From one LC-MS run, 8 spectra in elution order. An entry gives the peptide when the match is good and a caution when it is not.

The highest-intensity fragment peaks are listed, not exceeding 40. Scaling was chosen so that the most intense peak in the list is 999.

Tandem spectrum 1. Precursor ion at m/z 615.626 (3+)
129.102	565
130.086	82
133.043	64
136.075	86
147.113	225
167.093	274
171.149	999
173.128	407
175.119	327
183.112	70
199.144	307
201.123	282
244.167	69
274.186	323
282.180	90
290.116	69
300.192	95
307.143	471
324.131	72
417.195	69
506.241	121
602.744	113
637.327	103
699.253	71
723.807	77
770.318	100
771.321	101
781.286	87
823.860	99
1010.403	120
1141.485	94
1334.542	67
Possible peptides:
#1 VVTVIEH(cam)TQC(cam)DAQC(cam)K (75%)
#2 anything else (25%)
Peak assignments: [(129.102, "y1-H2O"), (130.086, "y1-NH3"), (133.043, "C(cam) immonium"), (147.113, "y1"), (171.149, "a2"), (173.128, "VT-CO internal"), (183.112, "VT-H2O internal"), (199.144, "b2"), (201.123, "VT internal"), (282.180, "b3-H2O"), (290.116, "y2-NH3"), (300.192, "b3"), (307.143, "y2"), (324.131, "EH(cam) internal"), (506.241, "y4"), (602.744, "y9^2+"), (723.807, "y11^2+"), (823.860, "y13^2+"), (1010.403, "y8")]

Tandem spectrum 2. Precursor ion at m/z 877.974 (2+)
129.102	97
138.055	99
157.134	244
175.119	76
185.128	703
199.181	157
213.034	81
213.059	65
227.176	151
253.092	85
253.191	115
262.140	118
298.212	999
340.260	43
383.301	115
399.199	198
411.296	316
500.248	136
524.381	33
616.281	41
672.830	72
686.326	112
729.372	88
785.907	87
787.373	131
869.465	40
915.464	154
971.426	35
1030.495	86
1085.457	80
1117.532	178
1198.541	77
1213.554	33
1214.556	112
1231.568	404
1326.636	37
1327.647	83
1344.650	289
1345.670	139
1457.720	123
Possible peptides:
#1 ALLLLNSDKTWTHDK (75%)
#2 anything else (25%)
Peak assignments: [(129.102, "y1-H2O"), (157.134, "a2"), (185.128, "b2"), (199.181, "LL-CO internal"), (227.176, "LL internal"), (253.092, "HD internal"), (262.140, "y2"), (298.212, "b3"), (340.260, "LLL internal"), (383.301, "a4"), (399.199, "y3"), (411.296, "b4"), (500.248, "y4"), (524.381, "b5"), (672.830, "y11^2+"), (686.326, "y5"), (729.372, "y12^2+"), (785.907, "y13^2+"), (787.373, "y6"), (869.465, "precursor-NH3^2+"), (915.464, "y7"), (1030.495, "y8"), (1117.532, "y9"), (1213.554, "y10-H2O"), (1231.568, "y10"), (1326.636, "y11-H2O"), (1344.650, "y11")]

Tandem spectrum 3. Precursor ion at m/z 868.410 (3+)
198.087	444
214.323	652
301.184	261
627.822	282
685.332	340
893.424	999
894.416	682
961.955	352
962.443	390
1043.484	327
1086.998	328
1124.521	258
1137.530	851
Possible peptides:
#1 GTGLTSYHGLMDDLYVYQC(cam)RPR via the M+1 peak (90%)
PTMs: carbamidomethylation on C19
Theoretical neutral mass: 2601.2104 Da
Bond coverage: 7 of 21
Protein's organism: Dreissena polymorpha
Peak assignments: [(198.087, "b3-H2O"), (627.822, "y9^2+"), (685.332, "y10^2+"), (893.424, "y14^2+"), (961.955, "y15^2+"), (1043.484, "y16^2+"), (1086.998, "y17^2+"), (1124.521, "y8-NH3"), (1137.530, "y18^2+")]

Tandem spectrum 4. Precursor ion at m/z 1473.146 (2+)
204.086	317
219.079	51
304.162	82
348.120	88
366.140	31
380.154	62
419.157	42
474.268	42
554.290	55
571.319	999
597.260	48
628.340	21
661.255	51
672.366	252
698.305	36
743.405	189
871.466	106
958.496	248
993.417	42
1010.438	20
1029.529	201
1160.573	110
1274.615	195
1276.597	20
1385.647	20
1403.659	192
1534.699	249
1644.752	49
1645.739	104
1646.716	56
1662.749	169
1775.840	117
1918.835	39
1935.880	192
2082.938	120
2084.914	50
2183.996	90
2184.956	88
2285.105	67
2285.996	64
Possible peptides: unassigned

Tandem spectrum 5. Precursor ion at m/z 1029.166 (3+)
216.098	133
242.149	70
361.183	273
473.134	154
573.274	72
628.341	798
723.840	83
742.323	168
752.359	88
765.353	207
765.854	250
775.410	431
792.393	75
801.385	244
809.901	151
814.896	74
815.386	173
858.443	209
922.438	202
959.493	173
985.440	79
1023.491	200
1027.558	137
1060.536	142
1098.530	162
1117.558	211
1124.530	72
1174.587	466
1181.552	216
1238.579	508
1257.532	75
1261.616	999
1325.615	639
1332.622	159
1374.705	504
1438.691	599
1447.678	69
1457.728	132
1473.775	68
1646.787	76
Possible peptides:
#1 SDIDIRKDLWSN(deam)VVMSGGSTM(ox)FPGIADR via the M+1 peak (55%)
#2 SDIDIRKDLWSNVVMSGGSTM(ox)FPGIADR via the M+2 peak (5%)
#3 anything else (40%)
The extra dalton could be deamidation or an isotope peak.
Peak assignments under the best match: [(361.183, "y3"), (628.341, "y6"), (775.410, "y7"), (858.443, "y8-CH4SO"), (922.438, "y8"), (959.493, "y9-CH4SO"), (1023.491, "y9")]

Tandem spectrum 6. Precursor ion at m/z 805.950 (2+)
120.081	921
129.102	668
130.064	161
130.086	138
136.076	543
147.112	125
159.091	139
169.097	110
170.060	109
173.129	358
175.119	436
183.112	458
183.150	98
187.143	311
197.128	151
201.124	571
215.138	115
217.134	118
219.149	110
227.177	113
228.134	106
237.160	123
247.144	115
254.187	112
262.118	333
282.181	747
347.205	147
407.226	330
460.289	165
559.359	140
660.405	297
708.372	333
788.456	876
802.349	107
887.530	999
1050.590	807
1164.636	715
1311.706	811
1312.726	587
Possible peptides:
#1 VTVFNYVQTVLTAR (75%)
#2 anything else (25%)
Peak assignments: [(120.081, "F immonium"), (136.076, "Y immonium"), (173.129, "a2"), (175.119, "y1"), (183.112, "b2-H2O"), (187.143, "LT-CO internal"), (197.128, "LT-H2O internal"), (201.124, "b2"), (215.138, "LT internal"), (219.149, "VF-CO internal"), (228.134, "VQ internal"), (247.144, "VF internal"), (262.118, "FN internal"), (282.181, "b3-H2O"), (347.205, "y3"), (460.289, "y4"), (559.359, "y5"), (660.405, "y6"), (788.456, "y7"), (887.530, "y8"), (1050.590, "y9"), (1164.636, "y10"), (1311.706, "y11")]

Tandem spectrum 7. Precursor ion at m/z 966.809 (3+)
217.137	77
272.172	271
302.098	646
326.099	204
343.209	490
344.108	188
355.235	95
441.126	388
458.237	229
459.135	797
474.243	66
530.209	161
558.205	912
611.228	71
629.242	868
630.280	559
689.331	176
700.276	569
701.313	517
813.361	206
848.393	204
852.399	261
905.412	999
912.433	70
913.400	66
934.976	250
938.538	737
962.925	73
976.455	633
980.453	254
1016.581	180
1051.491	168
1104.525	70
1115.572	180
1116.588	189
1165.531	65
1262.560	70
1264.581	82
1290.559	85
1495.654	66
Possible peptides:
#1 FTIAQLNTMLADIDANNAQYNTNGQR via the M+1 peak (55%)
#2 anything else (45%)
Peak assignments: [(474.243, "y4"), (689.331, "y6"), (852.399, "y7"), (980.453, "y8"), (1051.491, "y9"), (1116.588, "b10-NH3"), (1165.531, "y10"), (1262.560, "y11-NH3")]

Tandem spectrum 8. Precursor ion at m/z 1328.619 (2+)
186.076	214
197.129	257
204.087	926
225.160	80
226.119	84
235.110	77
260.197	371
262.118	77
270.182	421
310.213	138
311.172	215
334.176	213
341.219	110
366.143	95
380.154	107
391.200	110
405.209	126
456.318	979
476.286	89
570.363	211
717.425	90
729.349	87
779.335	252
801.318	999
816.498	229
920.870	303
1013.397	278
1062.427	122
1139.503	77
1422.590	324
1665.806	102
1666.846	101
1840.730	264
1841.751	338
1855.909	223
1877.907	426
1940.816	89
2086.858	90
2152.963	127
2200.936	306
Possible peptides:
#1 VGIYAC(cam)DPDAYTTFEDVFNPVIK + a sodium ion in place of a proton (+21.982 Da) (site open) (40%)
#2 anything else (60%)
Peak assignments: [(197.129, "PV internal"), (260.197, "y2"), (262.118, "FN internal"), (270.182, "b3"), (310.213, "PVI internal"), (311.172, "NPV internal"), (334.176, "GIY internal"), (456.318, "y4"), (570.363, "y5"), (717.425, "y6"), (801.318, "b7"), (816.498, "y7"), (1013.397, "b9"), (1840.730, "b16"), (1855.909, "y16"), (2086.858, "b18"), (2152.963, "y18"), (2200.936, "b19")]

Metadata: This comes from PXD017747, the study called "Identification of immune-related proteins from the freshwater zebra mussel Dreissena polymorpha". The biological material was derived from Dreissena polymorpha. Proteins were cut into peptides with trypsin. Spectra were acquired on Q Exactive HF.